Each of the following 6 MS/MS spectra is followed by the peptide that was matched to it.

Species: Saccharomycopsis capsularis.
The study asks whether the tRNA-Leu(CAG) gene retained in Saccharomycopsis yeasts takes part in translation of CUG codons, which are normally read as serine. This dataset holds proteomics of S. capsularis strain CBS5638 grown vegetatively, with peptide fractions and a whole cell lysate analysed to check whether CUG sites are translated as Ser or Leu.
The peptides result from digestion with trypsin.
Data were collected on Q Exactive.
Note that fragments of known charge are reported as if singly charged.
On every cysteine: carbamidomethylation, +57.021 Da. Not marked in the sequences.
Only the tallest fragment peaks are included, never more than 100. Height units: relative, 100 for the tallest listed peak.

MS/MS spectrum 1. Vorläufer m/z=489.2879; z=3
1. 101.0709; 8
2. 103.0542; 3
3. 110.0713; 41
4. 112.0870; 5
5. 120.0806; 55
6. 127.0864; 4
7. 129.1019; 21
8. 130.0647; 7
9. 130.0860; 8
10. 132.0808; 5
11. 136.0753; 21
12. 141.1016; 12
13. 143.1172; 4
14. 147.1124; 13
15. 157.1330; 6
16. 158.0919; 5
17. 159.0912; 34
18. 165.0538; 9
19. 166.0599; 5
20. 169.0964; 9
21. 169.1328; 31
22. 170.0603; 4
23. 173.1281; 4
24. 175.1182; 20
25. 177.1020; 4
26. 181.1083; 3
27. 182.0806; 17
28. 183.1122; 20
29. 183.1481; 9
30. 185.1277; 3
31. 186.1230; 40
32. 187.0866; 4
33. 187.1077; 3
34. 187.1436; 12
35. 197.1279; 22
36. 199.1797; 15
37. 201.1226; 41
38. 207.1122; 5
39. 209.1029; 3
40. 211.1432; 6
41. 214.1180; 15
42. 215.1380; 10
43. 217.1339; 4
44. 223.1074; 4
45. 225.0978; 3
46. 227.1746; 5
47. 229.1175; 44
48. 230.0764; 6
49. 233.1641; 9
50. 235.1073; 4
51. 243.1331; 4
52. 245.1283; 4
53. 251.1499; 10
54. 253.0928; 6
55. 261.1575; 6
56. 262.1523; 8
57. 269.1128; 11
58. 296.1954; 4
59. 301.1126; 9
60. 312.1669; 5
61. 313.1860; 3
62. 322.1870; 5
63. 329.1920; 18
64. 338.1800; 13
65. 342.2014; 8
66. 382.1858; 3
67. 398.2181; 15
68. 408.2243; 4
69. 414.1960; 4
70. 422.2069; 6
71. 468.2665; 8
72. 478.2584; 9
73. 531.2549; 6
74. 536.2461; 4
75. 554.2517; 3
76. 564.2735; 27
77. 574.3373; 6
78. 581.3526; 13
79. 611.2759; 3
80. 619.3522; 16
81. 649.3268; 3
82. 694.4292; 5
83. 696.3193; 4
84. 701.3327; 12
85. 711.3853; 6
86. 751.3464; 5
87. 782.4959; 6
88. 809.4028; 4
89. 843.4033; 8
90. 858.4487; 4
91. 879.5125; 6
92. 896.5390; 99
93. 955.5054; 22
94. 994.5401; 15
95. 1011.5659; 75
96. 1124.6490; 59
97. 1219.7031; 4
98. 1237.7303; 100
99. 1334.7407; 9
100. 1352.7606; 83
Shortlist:
1. IDLIDNALLRPGR - 99%
Modifications: none
Monoisotopic mass: 1464.8413 Da
Error: +0.4 ppm
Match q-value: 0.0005
Protein match: Vesicular-fusion protein SEC18 (DASC09_009530, A0AAV5QHJ7)
Marked peaks:
  1237.7303 y11
  896.5390 y8
  1352.7606 y12
  1011.5659 y9
  1124.6490 y10
  229.1175 b2
  201.1226 a2
  175.1182 y1
  329.1920 y3
  199.1797 int LI-CO
  994.5401 y9-NH3
  581.3526 y5-NH3
  1334.7407 y12-H2O
  301.1126 int DNA
  342.2014 b3
  468.2665 y4-NH3
  782.4959 y7
  230.0764 int DN
  157.1330 int AL-CO
  879.5125 y8-NH3
  158.0919 y1-NH3
  112.0870 immonium R-NH3
  312.1669 y3-NH3
  694.4292 y6-NH3
  227.1746 int LI
  414.1960 int IDNA
  185.1277 int AL

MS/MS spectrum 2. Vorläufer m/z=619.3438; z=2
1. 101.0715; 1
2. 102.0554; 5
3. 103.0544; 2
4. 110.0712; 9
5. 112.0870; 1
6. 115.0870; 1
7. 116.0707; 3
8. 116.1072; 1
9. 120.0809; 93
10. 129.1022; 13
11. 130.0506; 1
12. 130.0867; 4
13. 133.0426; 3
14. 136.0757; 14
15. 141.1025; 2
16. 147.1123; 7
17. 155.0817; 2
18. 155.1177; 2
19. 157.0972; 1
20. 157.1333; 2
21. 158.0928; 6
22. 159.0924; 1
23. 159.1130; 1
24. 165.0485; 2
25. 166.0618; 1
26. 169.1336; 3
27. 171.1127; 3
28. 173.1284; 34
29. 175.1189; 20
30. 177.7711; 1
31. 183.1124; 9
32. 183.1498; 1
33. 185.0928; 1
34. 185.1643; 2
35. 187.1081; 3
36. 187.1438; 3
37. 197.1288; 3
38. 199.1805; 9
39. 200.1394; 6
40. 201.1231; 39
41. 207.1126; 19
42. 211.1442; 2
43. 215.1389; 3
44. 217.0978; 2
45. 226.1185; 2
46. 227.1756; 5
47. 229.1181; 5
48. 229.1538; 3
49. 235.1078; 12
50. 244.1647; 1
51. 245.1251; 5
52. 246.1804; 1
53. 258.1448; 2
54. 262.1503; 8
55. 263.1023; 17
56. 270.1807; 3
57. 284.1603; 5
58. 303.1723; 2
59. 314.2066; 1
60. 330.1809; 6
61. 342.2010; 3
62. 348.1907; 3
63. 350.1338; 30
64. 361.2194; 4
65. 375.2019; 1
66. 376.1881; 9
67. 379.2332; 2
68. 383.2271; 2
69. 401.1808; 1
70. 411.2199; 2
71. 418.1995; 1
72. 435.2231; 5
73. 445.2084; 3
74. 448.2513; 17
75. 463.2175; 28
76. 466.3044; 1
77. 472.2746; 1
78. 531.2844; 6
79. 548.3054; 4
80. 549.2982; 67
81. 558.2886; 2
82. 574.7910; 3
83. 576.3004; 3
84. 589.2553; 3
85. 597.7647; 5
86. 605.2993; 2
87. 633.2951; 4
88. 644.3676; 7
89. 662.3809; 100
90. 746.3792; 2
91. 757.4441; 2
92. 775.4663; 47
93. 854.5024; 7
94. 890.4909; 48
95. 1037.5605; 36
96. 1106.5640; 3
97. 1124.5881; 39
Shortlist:
1. ISFDILTSVSR - 99%
Modifications: none
Monoisotopic mass: 1236.6714 Da
Error: +1.3 ppm
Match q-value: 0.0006
Protein match: Electron transfer flavoprotein-ubiquinone oxidoreductase (DASC09_006210, A0AAV5QF61)
Marked peaks:
  662.3809 y6
  120.0809 immonium F
  549.2982 y5
  890.4909 y8
  775.4663 y7
  1124.5881 y10
  201.1231 b2
  1037.5605 y9
  173.1284 a2
  350.1338 int SFD
  463.2175 b4
  175.1189 y1
  207.1126 int SF-CO
  448.2513 y4
  263.1023 int FD
  235.1078 int SF
  199.1805 int IL-CO
  376.1881 int FDI
  183.1124 b2-H2O
  262.1503 y2
  644.3676 y6-H2O
  158.0928 y1-NH3
  330.1809 b3-H2O
  531.2844 y5-H2O
  227.1756 int IL
  245.1251 y2-NH3
  435.2231 a4
  229.1181 int DI
  361.2194 y3
  548.3054 a5
  342.2010 int DIL
  187.1081 int SV
  445.2084 b4-H2O
  197.1288 int LT-H2O
  576.3004 b5
  348.1907 b3
  187.1438 int LT-CO
  215.1389 int LT
  379.2332 y7-H2O++
  558.2886 b5-H2O
  217.0978 int SF-H2O
  112.0870 immonium R-NH3
  159.1130 int SV-CO

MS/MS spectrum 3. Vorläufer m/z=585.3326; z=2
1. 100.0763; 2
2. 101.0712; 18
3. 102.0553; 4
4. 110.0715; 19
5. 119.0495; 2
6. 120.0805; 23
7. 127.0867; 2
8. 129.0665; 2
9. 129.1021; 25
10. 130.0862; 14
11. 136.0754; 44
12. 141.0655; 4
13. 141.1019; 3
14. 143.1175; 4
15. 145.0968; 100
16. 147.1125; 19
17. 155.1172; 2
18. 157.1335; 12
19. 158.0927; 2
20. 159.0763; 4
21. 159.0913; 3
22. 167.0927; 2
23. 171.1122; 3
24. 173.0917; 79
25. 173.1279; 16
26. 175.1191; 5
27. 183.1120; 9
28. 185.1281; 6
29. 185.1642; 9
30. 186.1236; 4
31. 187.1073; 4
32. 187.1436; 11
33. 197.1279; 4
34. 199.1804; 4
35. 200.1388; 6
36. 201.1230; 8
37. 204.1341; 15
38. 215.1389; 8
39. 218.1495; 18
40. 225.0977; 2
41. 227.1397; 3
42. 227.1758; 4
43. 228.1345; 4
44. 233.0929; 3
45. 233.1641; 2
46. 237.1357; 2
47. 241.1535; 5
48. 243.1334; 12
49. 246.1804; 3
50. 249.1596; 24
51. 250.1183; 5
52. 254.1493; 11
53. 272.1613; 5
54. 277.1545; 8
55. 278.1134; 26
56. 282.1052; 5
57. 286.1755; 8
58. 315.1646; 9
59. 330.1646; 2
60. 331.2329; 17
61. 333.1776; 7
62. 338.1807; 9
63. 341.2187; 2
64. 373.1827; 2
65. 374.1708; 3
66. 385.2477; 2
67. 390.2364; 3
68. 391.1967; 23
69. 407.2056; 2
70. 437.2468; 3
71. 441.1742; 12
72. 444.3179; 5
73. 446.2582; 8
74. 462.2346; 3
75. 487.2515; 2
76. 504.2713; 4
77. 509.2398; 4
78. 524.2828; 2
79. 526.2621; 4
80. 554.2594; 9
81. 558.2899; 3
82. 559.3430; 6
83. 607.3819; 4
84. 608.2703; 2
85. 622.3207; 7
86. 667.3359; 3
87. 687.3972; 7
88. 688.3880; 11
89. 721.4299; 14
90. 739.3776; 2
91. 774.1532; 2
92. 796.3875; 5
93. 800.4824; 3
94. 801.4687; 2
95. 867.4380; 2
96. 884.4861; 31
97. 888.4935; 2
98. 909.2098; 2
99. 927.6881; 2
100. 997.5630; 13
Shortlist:
1. TALYNYLLAK - 99%
Modifications: none
Monoisotopic mass: 1168.6492 Da
Error: +1.2 ppm
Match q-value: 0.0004
Protein match: Glutamate--tRNA ligase, mitochondrial (DASC09_032460, A0AAV5QMI1)
Marked peaks:
  145.0968 a2
  173.0917 b2
  136.0754 immonium Y
  884.4861 y7
  278.1134 int YN
  129.1021 y1-H2O
  249.1596 int LY-CO
  391.1967 int LYN
  147.1125 y1
  218.1495 y2
  331.2329 y3
  721.4299 y6
  130.0862 y1-NH3
  997.5630 y8
  157.1335 int AL-CO
  441.1742 int YNY
  554.2594 int LYNY
  201.1230 y2-NH3
  286.1755 b3
  277.1545 int LY
  200.1388 y2-H2O
  185.1281 int AL
  250.1183 int YN-CO
  444.3179 y4
  227.1758 int LL
  607.3819 y5
  199.1804 int LL-CO
  390.2364 int YLL
  462.2346 int ALYN

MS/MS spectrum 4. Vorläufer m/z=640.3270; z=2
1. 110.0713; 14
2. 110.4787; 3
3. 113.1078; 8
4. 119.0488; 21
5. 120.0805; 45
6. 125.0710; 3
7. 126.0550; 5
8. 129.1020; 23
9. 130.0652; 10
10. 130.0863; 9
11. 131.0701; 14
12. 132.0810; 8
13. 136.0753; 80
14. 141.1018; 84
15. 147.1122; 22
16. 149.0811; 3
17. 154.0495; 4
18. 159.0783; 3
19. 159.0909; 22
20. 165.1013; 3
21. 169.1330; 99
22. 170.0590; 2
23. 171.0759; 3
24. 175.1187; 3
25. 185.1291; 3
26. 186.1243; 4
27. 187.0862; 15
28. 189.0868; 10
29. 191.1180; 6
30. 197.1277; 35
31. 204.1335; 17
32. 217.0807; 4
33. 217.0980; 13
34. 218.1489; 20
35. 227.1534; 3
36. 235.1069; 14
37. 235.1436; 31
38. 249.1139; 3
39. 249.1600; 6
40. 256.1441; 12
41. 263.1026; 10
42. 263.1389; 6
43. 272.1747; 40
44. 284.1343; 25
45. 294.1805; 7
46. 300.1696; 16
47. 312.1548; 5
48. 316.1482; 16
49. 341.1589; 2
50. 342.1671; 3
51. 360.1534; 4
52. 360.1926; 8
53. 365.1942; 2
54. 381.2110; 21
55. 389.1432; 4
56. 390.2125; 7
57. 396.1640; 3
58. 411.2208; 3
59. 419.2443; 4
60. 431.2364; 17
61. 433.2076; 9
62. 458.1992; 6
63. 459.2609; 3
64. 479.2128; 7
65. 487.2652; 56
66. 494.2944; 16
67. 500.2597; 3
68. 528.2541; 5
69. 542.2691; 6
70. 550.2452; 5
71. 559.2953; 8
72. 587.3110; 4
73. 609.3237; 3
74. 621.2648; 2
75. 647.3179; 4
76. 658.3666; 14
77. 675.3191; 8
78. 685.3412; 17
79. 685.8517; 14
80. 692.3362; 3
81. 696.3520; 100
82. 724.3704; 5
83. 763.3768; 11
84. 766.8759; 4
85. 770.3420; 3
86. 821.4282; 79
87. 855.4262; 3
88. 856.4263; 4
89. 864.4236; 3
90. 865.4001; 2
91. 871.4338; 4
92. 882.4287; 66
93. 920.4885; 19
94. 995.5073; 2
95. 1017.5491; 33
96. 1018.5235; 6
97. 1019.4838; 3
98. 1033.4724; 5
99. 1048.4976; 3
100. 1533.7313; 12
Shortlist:
1. FDPVYVQHFK - 99%
Modifications: none
Monoisotopic mass: 1278.6397 Da
Error: -0.2 ppm
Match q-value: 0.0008
Protein match: Glutathione S-transferase omega-like 2 (DASC09_017740, A0AAV5QI95)
Marked peaks:
  136.0753 immonium Y
  821.4282 y6
  120.0805 immonium F
  1017.5491 y8
  129.1020 y1-H2O
  147.1122 y1
  920.4885 y7
  431.2364 y3
  658.3666 y5
  110.0713 immonium H
  235.1069 a2
  263.1026 b2
  130.0863 y1-NH3
  360.1926 int PVY
  559.2953 y4
  294.1805 y2
  542.2691 y4-NH3
  724.3704 int PVYVQH
  312.1548 int DPV
  528.2541 int YVQH
  360.1534 b3
  459.2609 int PVYV
  411.2208 y6++
  365.1942 int VQH

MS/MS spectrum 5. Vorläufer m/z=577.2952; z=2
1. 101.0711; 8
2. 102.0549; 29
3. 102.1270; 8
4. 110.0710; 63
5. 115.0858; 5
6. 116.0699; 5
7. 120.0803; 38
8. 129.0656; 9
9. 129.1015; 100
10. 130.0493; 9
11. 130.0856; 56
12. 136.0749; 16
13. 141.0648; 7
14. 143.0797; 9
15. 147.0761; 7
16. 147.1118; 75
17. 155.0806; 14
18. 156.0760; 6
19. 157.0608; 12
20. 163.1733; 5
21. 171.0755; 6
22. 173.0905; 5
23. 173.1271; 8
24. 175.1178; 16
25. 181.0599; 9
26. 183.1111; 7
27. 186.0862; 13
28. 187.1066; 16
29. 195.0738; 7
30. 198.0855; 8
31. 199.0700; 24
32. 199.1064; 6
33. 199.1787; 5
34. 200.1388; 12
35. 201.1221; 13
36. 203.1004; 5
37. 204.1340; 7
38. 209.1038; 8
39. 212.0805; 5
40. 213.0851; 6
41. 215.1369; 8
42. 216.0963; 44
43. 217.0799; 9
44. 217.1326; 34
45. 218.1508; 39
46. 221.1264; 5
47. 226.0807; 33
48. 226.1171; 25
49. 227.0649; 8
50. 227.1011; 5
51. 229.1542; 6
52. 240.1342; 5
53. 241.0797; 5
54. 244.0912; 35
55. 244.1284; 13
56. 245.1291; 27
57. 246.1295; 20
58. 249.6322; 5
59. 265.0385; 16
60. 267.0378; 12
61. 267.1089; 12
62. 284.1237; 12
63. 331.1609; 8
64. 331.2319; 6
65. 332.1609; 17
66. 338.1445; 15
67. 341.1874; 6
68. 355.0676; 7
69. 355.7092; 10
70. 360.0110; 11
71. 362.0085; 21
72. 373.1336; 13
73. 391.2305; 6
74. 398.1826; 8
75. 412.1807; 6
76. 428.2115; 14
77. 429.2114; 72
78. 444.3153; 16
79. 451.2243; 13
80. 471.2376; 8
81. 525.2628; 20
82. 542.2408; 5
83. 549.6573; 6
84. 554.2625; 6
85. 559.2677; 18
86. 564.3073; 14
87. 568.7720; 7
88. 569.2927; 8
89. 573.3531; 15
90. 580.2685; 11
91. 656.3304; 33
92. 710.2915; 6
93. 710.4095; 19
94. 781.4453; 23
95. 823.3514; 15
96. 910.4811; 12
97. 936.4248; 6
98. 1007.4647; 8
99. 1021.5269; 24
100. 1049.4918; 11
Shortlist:
1. NEEAHELLAK - 99%
Modifications: none
Monoisotopic mass: 1152.5775 Da
Error: -1.4 ppm
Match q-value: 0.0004
Protein match: rRNA biogenesis protein RRP5 (DASC09_036590, A0AAV5QNT4)
Marked peaks:
  129.1015 y1-H2O
  147.1118 y1
  110.0710 immonium H
  130.0856 y1-NH3
  216.0963 a2
  218.1508 y2
  244.0912 b2
  226.0807 b2-H2O
  102.0549 immonium E
  1021.5269 y9-H2O
  781.4453 y7
  710.4095 y6
  444.3153 y4
  338.1445 int EAH
  573.3531 y5
  823.3514 b7
  373.1336 b3
  451.2243 int AHEL
  201.1221 y2-NH3
  200.1388 y2-H2O
  910.4811 y8
  355.7092 y6++
  1007.4647 b9
  227.0649 b2-NH3
  568.7720 precursor-NH3++
  936.4248 b8
  391.2305 y7++
  331.2319 y3
  412.1807 b7++

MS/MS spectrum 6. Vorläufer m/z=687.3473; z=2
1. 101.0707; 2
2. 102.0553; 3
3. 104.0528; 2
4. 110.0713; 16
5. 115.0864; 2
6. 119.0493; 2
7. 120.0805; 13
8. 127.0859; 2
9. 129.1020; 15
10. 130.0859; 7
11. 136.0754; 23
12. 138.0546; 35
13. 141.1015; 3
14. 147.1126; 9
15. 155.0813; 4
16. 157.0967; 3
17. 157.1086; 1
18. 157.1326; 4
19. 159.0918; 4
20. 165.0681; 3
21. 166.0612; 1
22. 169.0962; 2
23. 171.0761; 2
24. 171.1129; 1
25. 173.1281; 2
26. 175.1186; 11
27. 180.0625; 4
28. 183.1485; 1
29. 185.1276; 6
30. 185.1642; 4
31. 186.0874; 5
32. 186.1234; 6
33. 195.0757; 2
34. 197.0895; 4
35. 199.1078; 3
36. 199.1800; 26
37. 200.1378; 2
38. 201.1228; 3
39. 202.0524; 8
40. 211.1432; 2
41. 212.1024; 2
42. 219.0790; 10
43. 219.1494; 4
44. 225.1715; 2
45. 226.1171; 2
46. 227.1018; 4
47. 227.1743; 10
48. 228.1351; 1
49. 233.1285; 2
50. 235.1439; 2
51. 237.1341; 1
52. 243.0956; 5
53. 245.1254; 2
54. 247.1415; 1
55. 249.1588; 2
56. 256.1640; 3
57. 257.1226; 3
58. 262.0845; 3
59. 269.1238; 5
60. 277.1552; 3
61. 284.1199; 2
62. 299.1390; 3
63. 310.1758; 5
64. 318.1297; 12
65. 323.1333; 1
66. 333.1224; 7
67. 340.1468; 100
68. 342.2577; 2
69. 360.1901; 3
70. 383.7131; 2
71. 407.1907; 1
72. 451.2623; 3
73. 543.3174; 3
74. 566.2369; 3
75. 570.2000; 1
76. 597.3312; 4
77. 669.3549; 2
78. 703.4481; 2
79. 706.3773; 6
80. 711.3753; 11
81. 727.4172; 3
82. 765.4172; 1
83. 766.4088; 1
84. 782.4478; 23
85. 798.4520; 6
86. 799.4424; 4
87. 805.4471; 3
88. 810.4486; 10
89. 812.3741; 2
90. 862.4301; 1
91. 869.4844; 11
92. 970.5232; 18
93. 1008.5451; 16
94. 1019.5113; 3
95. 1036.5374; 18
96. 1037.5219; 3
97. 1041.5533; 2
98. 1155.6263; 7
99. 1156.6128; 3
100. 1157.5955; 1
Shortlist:
1. AM(ox)NATAAYIYIR - 99%
Modifications: oxidation on M2
Monoisotopic mass: 1372.6809 Da
Error: -0.6 ppm
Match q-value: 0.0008
Protein match: NADH dehydrogenase [ubiquinone] flavoprotein 1, mitochondrial (DASC09_044290, A0AAV5QQS4)
Marked peaks:
  136.0754 immonium Y
  970.5232 y8
  175.1186 y1
  869.4844 y7
  219.0790 b2
  333.1224 b3
  1155.6263 y10
  798.4520 y6
  269.1238 b3-CH4SO
  155.0813 b2-CH4SO
  451.2623 y3
  727.4172 y5
  1041.5533 y9
  104.0528 immonium M
  157.1086 y1-H2O